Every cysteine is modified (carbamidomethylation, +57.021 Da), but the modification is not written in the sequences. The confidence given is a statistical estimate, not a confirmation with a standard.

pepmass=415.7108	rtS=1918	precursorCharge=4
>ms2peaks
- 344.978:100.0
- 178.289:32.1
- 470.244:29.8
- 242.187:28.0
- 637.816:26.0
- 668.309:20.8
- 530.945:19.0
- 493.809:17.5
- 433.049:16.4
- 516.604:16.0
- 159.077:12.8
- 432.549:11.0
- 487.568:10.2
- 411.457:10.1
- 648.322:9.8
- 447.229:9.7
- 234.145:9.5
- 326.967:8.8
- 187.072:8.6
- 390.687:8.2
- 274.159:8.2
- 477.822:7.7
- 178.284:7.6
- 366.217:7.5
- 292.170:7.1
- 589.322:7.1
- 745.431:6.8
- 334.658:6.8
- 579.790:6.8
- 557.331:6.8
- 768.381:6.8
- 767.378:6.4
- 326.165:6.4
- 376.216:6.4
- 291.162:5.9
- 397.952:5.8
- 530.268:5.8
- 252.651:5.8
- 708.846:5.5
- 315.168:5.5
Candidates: {"AKDAAGHELVYT(-18.01)GMSK": "80%"}
Observed mass: 1658.814 Da
Ion assignments: 234.145 -> y2 | 315.168 -> b3 | 326.165 -> b7++ | 334.658 -> y6++ | 390.687 -> b8++ | 397.952 -> y15++++ | 411.457 -> parent-NH3++++ | 432.549 -> b13+++ | 447.229 -> b9++ | 487.568 -> y14+++ | 530.268 -> y15+++ | 637.816 -> y12++ | 648.322 -> b13++ | 668.309 -> y6 | 767.378 -> y7

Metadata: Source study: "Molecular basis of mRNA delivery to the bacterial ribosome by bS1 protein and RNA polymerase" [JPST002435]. Sample organism: Escherichia coli. The sample: fraction: peptide SEC fraction 10. The enzyme used for digestion was trypsin. The mass spectrometer used was Orbitrap Fusion Lumos, with HCD as the fragmentation method.